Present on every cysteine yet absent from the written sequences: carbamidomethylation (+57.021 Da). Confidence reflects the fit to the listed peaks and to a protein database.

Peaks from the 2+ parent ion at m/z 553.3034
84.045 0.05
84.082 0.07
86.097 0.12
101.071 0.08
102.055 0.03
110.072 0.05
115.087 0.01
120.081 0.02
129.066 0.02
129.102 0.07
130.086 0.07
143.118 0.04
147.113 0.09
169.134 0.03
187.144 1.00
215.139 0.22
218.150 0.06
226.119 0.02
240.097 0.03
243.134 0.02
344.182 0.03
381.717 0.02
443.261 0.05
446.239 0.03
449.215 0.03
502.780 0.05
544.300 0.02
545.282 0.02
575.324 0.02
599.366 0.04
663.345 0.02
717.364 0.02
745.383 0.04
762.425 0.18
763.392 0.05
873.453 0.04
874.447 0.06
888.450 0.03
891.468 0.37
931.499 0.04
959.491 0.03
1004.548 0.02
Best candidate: TLEYRPQAK - 99%
Mods: none
Calculated mass: 1104.5928 Da
Backbone bonds with an ion: 7 of 8
Protein: 3-hydroxyacyl-CoA dehydrogenase (MXAN_5136, Q1D233)
Protein positions: 315-323
Organism: Myxococcus xanthus
Assigned peaks:
84.045 0.05 imm E-H2O
84.082 0.07 imm K-NH3
86.097 0.12 imm L/I
101.071 0.08 imm Q
102.055 0.03 imm E
110.072 0.05 none
115.087 0.01 none
120.081 0.02 none
129.066 0.02 none
129.102 0.07 y1-H2O
130.086 0.07 y1-NH3
143.118 0.04 none
147.113 0.09 y1
169.134 0.03 none
187.144 1.00 a2
215.139 0.22 b2
218.150 0.06 y2
226.119 0.02 int(PQ)
240.097 0.03 none
243.134 0.02 int(LE)
344.182 0.03 b3
381.717 0.02 y6²⁺
443.261 0.05 y4
446.239 0.03 y7²⁺
449.215 0.03 int(EYR)
502.780 0.05 y8²⁺
544.300 0.02 precursor-H2O²⁺
545.282 0.02 int(YRPQ)
575.324 0.02 none
599.366 0.04 y5
663.345 0.02 b5
717.364 0.02 none
745.383 0.04 none
762.425 0.18 y6
763.392 0.05 none
873.453 0.04 y7-H2O
874.447 0.06 y7-NH3
888.450 0.03 b7
891.468 0.37 y7
931.499 0.04 a8
959.491 0.03 b8
1004.548 0.02 y8

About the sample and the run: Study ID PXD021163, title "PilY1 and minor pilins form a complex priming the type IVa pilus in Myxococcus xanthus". Organism of origin: Myxococcus xanthus DK 1622. Recorded for this sample: strain: DK1622 derivative. Proteins were proteolysed with trypsin. MS/MS acquired on Q Exactive.